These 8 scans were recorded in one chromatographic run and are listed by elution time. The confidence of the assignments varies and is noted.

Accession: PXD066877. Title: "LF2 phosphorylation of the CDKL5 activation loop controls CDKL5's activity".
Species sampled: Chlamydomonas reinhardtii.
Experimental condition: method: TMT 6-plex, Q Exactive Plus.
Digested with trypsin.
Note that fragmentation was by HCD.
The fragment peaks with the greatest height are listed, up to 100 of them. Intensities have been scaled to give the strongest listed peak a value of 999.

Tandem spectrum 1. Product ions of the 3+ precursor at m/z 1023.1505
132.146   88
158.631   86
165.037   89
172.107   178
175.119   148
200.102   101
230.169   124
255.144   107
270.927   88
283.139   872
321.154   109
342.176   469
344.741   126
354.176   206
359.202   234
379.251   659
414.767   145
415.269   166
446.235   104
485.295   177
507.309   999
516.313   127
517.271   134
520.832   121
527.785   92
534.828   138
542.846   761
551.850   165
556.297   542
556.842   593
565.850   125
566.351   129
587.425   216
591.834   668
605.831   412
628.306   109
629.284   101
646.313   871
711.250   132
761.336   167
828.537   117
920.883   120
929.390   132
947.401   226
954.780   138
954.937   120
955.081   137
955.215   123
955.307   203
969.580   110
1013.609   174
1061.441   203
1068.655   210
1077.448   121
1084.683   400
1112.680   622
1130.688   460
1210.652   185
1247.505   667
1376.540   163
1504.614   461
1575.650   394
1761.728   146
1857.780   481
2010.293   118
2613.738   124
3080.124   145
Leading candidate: [TMT6plex]-GEVLEVPQEQEQQPEGGGEAEGQEER
How sure: 0.35
Precursor neutral mass: 3066.430 Da
Peak labels:
- y1, 175.119
- cleaved tag, 230.169
- y17-NH3²⁺, 920.883
- y17²⁺, 929.390
- y8, 947.401
- y10, 1061.441
- b9, 1210.652
- y12, 1247.505
- y17, 1857.780

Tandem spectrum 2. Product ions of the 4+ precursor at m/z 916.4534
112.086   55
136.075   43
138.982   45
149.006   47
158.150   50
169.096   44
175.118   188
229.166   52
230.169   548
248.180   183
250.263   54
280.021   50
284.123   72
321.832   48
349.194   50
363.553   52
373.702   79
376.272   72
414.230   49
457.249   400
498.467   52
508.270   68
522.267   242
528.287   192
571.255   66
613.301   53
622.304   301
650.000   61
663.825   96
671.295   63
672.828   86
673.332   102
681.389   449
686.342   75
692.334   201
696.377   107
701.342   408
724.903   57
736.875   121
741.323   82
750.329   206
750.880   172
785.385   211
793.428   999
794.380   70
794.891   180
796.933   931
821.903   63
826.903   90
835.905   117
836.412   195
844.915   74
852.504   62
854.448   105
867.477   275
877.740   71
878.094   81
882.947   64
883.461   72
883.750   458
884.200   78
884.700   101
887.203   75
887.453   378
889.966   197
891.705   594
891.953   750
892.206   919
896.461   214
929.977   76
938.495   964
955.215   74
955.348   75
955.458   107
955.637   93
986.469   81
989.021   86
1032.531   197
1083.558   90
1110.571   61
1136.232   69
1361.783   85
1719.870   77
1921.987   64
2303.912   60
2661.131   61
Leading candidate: [TMT6plex]-GS[Phospho]SREVSEAETGVSTPADGSSPNK[TMT6plex]PPAAPAGGR isolated at M+1
How sure: 0.40
Competing matches: [TMT6plex]-GSS[Phospho]REVSEAETGVSTPADGSSPNK[TMT6plex]PPAAPAGGR isolated at M+1 (confidence 0.35); [TMT6plex]-GSSREVS[Phospho]EAETGVSTPADGSSPNK[TMT6plex]PPAAPAGGR isolated at M+1 (confidence 0.20)
Too few site-determining ions to place the modification firmly.
Precursor neutral mass: 3661.784 Da (M+1 peak)
Peak labels, taking the likeliest candidate:
- imm R-NH3, 112.086
- int(PA), 169.096
- y1, 175.118
- cleaved tag, 230.169
- int(PAD), 284.123
- b6-H3PO4²⁺, 414.230
- y5, 457.249
- b8-H3PO4²⁺, 522.267
- y6, 528.287
- b8²⁺, 571.255
- b10-H3PO4²⁺, 622.304
- b10²⁺, 671.295
- b11-H3PO4²⁺, 672.828
- b11-H3PO4²⁺ iso1, 673.332
- y12²⁺, 681.389
- y8, 696.377
- b12-H3PO4²⁺, 701.342
- y13²⁺, 724.903
- b12-H2O²⁺, 741.323
- b12²⁺, 750.329
- b13-H3PO4²⁺, 750.880
- y9, 793.428
- y15²⁺, 796.933
- b15-H3PO4²⁺, 844.915
- y16²⁺, 854.448
- y17²⁺, 889.966
- precursor-H3PO4⁴⁺, 891.705
- precursor-H3PO4⁴⁺ iso1, 891.953
- precursor-H3PO4⁴⁺ iso2, 892.206
- y18-NH3²⁺, 929.977
- y18²⁺, 938.495
- b18-H3PO4²⁺, 986.469
- y19²⁺, 989.021
- y20²⁺, 1032.531
- y22²⁺, 1110.571
- y12, 1361.783

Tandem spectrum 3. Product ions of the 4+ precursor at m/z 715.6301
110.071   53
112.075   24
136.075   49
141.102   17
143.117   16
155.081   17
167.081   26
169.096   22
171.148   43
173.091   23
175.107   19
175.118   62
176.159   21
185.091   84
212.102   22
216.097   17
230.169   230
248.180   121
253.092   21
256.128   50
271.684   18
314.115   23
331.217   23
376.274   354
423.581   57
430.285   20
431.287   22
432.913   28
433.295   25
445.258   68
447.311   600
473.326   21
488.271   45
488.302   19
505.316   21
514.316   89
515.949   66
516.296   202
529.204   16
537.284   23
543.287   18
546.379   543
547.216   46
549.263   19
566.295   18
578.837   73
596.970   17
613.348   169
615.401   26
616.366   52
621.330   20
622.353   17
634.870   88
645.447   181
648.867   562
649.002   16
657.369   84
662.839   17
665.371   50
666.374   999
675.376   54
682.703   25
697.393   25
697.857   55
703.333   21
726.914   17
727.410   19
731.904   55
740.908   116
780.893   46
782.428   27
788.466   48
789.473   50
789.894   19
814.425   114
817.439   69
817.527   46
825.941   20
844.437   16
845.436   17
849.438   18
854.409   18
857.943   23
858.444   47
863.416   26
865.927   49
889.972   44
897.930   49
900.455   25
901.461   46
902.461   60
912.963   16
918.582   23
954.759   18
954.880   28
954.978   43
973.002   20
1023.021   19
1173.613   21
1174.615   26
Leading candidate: [TMT6plex]-SQAPGK[TMT6plex]ES[Phospho]APSM[Oxidation]SQTTAVVAK[TMT6plex] isolated at M+1
How sure: 0.98
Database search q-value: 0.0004
Protein match: MIR domain-containing protein (CHLRE_16g665450v5, A0A2K3CTW4)
Organism: Chlamydomonas reinhardtii
Precursor neutral mass: 2858.491 Da (M+1 peak)
Peak labels:
- int(AP-CO), 141.102
- int(PG), 155.081
- int(PS-H2O), 167.081
- int(AP), 169.096
- int(TA), 173.091
- int(PS), 185.091
- int(SQ), 216.097
- cleaved tag, 230.169
- int(APS), 256.128
- y1, 376.274
- y2-NH3, 430.285
- b2, 445.258
- y2, 447.311
- a3, 488.302
- b6-H2O²⁺, 505.316
- b6²⁺, 514.316
- b3, 516.296
- y3, 546.379
- int(PSM[Oxidation]SQ), 547.216
- b7²⁺, 578.837
- b4, 613.348
- y4, 645.447
- b9-H3PO4²⁺, 648.867
- b10-H3PO4²⁺, 697.393
- b9²⁺, 697.857
- b11-H3PO4²⁺, 740.908
- b11-H2O²⁺, 780.893
- b11²⁺, 789.894
- b12-H3PO4²⁺, 814.425
- y6, 817.527
- b12-H2O²⁺, 854.409
- b13-H3PO4²⁺, 857.943
- b13-H3PO4²⁺ iso1, 858.444
- b12²⁺, 863.416
- b13-H2O²⁺, 897.930
- y7, 918.582
- b16-H3PO4²⁺, 1023.021

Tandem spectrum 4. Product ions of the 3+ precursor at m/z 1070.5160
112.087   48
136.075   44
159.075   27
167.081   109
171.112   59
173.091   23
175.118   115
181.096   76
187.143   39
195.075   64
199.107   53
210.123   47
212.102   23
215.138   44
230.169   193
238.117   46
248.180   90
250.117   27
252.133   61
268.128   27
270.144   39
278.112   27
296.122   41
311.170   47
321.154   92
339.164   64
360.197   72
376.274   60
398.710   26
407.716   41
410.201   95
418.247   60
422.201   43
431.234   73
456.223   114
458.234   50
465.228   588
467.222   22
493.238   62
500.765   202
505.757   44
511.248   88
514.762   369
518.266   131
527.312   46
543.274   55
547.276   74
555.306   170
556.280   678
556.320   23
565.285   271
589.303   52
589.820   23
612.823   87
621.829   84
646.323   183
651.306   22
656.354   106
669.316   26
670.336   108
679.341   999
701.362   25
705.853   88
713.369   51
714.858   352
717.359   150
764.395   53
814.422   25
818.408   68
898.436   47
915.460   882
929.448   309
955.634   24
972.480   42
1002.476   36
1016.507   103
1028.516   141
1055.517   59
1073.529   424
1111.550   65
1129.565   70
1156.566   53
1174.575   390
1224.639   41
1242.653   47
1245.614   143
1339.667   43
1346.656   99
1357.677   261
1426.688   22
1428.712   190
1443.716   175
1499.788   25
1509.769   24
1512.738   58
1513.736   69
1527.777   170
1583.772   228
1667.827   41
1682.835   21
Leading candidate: [TMT6plex]-TSHTGTDVTLDAVAS[Phospho]PTATGTPTAGASAGGAR isolated at M+1
How sure: 0.99
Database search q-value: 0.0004
Protein match: Ion transport domain-containing protein (CHLRE_02g112200v5, A0A2K3E314)
Organism: Chlamydomonas reinhardtii
Precursor neutral mass: 3208.526 Da (M+1 peak)
Peak labels:
- imm R-NH3, 112.087
- int(TG), 159.075
- int(AV), 171.112
- int(TA), 173.091
- y1, 175.118
- int(PT-H2O), 181.096
- int(TL-CO), 187.143
- int(PT), 199.107
- int(TL), 215.138
- cleaved tag, 230.169
- int(PTA-H2O), 252.133
- int(PTA), 270.144
- y4, 360.197
- b6-H2O²⁺, 398.710
- b6²⁺, 407.716
- b2, 418.247
- y5, 431.234
- b7-H2O²⁺, 456.223
- y11²⁺, 458.234
- b7²⁺, 465.228
- b8-H2O²⁺, 505.757
- b8²⁺, 514.762
- y6, 518.266
- a3, 527.312
- b3, 555.306
- b9-H2O²⁺, 556.280
- b9²⁺, 565.285
- y7, 589.303
- b10-H2O²⁺, 612.823
- b10²⁺, 621.829
- y8, 646.323
- b4, 656.354
- b11-H2O²⁺, 670.336
- b11²⁺, 679.341
- b12-H2O²⁺, 705.853
- b5, 713.369
- b12²⁺, 714.858
- y9, 717.359
- b13²⁺, 764.395
- b6, 814.422
- y10, 818.408
- y11-NH3, 898.436
- y11, 915.460
- b7, 929.448
- y12, 1016.507
- b8, 1028.516
- y13-H2O, 1055.517
- y13, 1073.529
- b9-H2O, 1111.550
- b9, 1129.565
- y14-H2O, 1156.566
- y14, 1174.575
- b10-H2O, 1224.639
- b10, 1242.653
- y15, 1245.614
- b11-H2O, 1339.667
- y16, 1346.656
- b11, 1357.677
- y17-NH3, 1426.688
- b12, 1428.712
- y17, 1443.716
- a13, 1499.788
- b13-H2O, 1509.769
- y18-H3PO4, 1512.738
- y18-H3PO4 iso1, 1513.736
- b13, 1527.777
- y19-H3PO4, 1583.772
- b15-H3PO4, 1667.827
- y20-H3PO4, 1682.835

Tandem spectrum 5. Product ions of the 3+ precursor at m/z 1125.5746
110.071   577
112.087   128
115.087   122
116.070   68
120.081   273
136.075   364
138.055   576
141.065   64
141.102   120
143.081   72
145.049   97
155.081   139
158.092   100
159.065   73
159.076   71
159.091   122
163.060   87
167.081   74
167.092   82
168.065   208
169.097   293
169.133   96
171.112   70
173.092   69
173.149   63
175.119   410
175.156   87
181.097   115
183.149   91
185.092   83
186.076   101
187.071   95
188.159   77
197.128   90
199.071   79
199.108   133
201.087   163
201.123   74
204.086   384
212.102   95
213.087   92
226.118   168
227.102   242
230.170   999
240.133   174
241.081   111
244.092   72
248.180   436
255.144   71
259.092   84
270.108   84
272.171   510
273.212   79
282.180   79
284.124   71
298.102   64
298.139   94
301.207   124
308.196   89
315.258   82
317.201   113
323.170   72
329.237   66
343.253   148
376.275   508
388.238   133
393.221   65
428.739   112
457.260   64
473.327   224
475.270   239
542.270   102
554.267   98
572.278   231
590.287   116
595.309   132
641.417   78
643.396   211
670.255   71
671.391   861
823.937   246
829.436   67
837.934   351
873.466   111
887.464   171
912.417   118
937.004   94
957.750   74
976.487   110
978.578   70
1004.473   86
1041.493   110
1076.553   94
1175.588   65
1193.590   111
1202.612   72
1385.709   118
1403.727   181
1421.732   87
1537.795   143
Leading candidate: [TMT6plex]-SASPVPPLSAEASGGHVVPLPALPGAN[Deamidated]GS[Phospho]SSPR isolated at M+1
How sure: 0.90
Precursor neutral mass: 3373.702 Da (M+1 peak)
Peak labels:
- imm H, 110.071
- imm R-NH3, 112.087
- y1-NH3, 158.092
- y1, 175.119
- int(PGA), 226.118
- cleaved tag, 230.170
- int(GAN[Deamidated]), 244.092
- y2-NH3, 255.144
- y2, 272.171
- int(LPA), 282.180
- int(PPL), 308.196
- b1, 317.201
- b2, 388.238
- int(GHVV), 393.221
- b3-H2O, 457.260
- b3, 475.270
- y6-H3PO4, 572.278
- int(PPLSAE), 595.309
- a5, 643.396
- y6, 670.255
- b5, 671.391
- b16²⁺, 837.934
- b17²⁺, 887.464
- y10-H3PO4, 912.417
- b18²⁺, 937.004
- b8, 978.578
- y13-H3PO4, 1193.590
- y15-H3PO4, 1403.727
- b15, 1537.795

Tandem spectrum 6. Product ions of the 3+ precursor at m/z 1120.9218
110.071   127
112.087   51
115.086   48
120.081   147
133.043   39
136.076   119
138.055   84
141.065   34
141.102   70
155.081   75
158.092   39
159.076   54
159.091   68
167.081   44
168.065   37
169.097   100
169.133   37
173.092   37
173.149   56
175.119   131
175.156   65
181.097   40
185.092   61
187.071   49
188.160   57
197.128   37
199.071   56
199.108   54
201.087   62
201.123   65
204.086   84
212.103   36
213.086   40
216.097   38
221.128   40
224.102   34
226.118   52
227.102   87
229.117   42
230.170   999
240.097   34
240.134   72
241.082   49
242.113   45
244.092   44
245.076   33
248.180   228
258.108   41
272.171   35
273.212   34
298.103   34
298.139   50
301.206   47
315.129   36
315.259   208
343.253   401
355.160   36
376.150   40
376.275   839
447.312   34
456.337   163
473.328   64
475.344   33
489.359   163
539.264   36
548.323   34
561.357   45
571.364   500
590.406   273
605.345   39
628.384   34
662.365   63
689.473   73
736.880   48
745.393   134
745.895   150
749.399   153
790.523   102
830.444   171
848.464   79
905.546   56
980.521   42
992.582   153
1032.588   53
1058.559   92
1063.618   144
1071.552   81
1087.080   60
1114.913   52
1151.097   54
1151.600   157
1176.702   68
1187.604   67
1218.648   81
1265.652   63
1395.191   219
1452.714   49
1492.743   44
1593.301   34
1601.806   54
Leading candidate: [TMT6plex]-IIDGSDLDEVNALAVDRDGEALVSGGGDK[TMT6plex] isolated at M+2
How sure: 0.50
Competing matches: [TMT6plex]-IIDGSDLDEVN[Deamidated]ALAVDRDGEALVSGGGDK[TMT6plex] isolated at M+1 (confidence 0.50)
Deamidation and a 13C precursor both add about 1 Da.
Precursor neutral mass: 3359.744 Da (M+2 peak)
Peak labels, taking the likeliest candidate:
- imm R-NH3, 112.087
- cleaved tag, 230.170
- int(GEA-H2O), 240.097
- int(GEA), 258.108
- a1, 315.259
- b1, 343.253
- y1, 376.275
- b2, 456.337
- y3, 548.323
- b3, 571.364
- y4, 605.345
- b4, 628.384
- y5, 662.365
- y13-NH3²⁺, 736.880
- y13²⁺, 745.393
- y13²⁺ iso1, 745.895
- y6, 749.399
- b6, 830.444
- y7, 848.464
- y9, 1032.588
- b8, 1058.559
- y21²⁺, 1151.097
- y21²⁺ iso1, 1151.600
- b9, 1187.604
- y11, 1218.648

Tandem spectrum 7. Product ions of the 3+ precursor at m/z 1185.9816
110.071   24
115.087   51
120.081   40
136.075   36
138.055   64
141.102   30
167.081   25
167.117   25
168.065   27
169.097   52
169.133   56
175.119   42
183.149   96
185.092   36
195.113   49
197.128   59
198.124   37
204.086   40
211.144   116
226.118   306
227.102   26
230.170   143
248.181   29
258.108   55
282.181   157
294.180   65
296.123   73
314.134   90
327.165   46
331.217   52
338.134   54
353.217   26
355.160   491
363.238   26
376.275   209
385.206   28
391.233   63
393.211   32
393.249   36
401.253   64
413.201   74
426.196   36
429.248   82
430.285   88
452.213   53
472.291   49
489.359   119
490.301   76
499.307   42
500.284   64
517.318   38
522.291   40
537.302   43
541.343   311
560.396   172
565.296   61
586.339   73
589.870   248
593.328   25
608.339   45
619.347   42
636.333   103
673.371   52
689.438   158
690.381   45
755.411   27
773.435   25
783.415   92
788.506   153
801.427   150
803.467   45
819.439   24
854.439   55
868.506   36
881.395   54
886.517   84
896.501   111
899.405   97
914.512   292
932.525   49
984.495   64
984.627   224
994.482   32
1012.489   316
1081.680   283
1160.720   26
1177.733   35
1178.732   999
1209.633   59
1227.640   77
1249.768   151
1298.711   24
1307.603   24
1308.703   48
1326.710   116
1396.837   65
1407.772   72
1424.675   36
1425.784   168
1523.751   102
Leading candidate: [TMT6plex]-TVSS[Phospho]SQLPSEVVPQEPLAFAPPPVVEALK[TMT6plex] isolated at M+1
How sure: 0.70
Competing matches: [TMT6plex]-TVSSS[Phospho]QLPSEVVPQEPLAFAPPPVVEALK[TMT6plex] isolated at M+1 (confidence 0.15); [TMT6plex]-TVS[Phospho]SSQLPSEVVPQEPLAFAPPPVVEALK[TMT6plex] isolated at M+1 (confidence 0.15)
Too few site-determining ions to place the modification firmly.
Protein match: Uncharacterized protein (CHLRE_11g467580v5, A0A2K3D7D0)
Organism: Chlamydomonas reinhardtii
Precursor neutral mass: 3554.923 Da (M+1 peak)
Peak labels, taking the likeliest candidate:
- imm F, 120.081
- int(AP-CO), 141.102
- int(PS-H2O), 167.081
- int(PP-CO), 167.117
- int(AP), 169.097
- int(VP-CO), 169.133
- int(LP-CO), 183.149
- int(PS), 185.092
- int(PP), 195.113
- int(VP), 197.128
- int(PQ-CO), 198.124
- int(LP), 211.144
- int(PQ), 226.118
- int(EP), 227.102
- cleaved tag, 230.170
- int(QE), 258.108
- int(PLA), 282.181
- int(PPV), 294.180
- int(PSE-H2O), 296.123
- int(PSE), 314.134
- b1, 331.217
- int(PQE), 355.160
- y1, 376.275
- int(PPPV), 391.233
- int(PPVV), 393.249
- int(PSEV), 413.201
- int(PLAF), 429.248
- b2, 430.285
- int(PQEP), 452.213
- y2, 489.359
- int(PPPVV), 490.301
- b3-H2O, 499.307
- int(PLAFA), 500.284
- b3, 517.318
- int(PPVVE), 522.291
- y8²⁺, 541.343
- y3, 560.396
- int(PQEPL), 565.296
- b4-H3PO4, 586.339
- y9²⁺, 589.870
- int(PPVVEA), 593.328
- int(PPPVVE), 619.347
- int(PQEPLA), 636.333
- b5-H3PO4, 673.371
- y4, 689.438
- y5, 788.506
- b6-H3PO4, 801.427
- b6-H2O, 881.395
- b6, 899.405
- b7-H3PO4, 914.512
- a7, 984.495
- y7, 984.627
- b7-H2O, 994.482
- b7, 1012.489
- y8, 1081.680
- y9-H2O, 1160.720
- y9, 1178.732
- b10-H3PO4, 1227.640
- y10, 1249.768
- b10-H2O, 1307.603
- b11-H3PO4, 1326.710
- y11, 1396.837
- b11, 1424.675
- b12-H3PO4, 1425.784
- b12, 1523.751

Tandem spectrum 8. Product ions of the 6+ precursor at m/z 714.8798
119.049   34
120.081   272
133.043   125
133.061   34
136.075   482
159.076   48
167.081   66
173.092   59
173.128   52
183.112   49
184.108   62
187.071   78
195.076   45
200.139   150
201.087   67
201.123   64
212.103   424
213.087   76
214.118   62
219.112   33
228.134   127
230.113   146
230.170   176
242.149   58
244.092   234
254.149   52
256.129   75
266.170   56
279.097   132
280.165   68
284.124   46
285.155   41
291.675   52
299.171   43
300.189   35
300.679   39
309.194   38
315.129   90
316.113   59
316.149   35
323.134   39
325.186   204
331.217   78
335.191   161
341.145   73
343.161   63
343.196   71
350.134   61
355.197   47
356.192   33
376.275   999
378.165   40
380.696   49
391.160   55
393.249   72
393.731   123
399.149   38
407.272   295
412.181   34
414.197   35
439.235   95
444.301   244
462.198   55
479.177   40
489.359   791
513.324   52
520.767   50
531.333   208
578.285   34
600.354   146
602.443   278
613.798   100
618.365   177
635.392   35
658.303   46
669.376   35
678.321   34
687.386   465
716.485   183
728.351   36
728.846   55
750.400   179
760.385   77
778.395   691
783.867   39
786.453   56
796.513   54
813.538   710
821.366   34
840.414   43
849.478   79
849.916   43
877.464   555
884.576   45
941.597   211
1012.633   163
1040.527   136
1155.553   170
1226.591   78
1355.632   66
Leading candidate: [TMT6plex]-TISSC[Carbamidomethyl]VYDAETQLVTATVDQFAAGDAVNIAGAPNLLK[TMT6plex] isolated at M+2
How sure: 0.90
Precursor neutral mass: 4283.235 Da (M+2 peak)
Peak labels:
- imm F, 120.081
- imm C(cam), 133.043
- imm Y, 136.075
- int(DA-CO), 159.076
- int(TA), 173.092
- int(IS-CO), 173.128
- int(IS-H2O), 183.112
- int(PN-CO), 184.108
- int(DA), 187.071
- int(NI-CO), 200.139
- int(AE), 201.087
- int(IS), 201.123
- int(PN), 212.103
- int(VN), 214.118
- int(FA), 219.112
- int(NI), 228.134
- int(TQ), 230.113
- cleaved tag, 230.170
- int(QL), 242.149
- int(DQ), 244.092
- int(YD), 279.097
- int(AVN), 285.155
- int(NIA), 299.171
- int(AAGD), 315.129
- int(DAE), 316.113
- int(TVD), 316.149
- int(PNL), 325.186
- b1, 331.217
- int(VDQ), 343.161
- int(TQL), 343.196
- int(YDA), 350.134
- int(NIAG), 356.192
- y1, 376.275
- int(VYD), 378.165
- int(DQF), 391.160
- y5²⁺, 407.272
- b2, 444.301
- int(DQFA), 462.198
- int(YDAE), 479.177
- y2, 489.359
- b3-H2O, 513.324
- b3, 531.333
- b4-H2O, 600.354
- y3, 602.443
- b4, 618.365
- y4, 716.485
- a5, 750.400
- b5-H2O, 760.385
- b5, 778.395
- y5-NH3, 796.513
- y5, 813.538
- b6, 877.464
- y6, 884.576
- y7, 941.597
- y8, 1012.633
- b7, 1040.527
- b8, 1155.553
- b9, 1226.591
- b10, 1355.632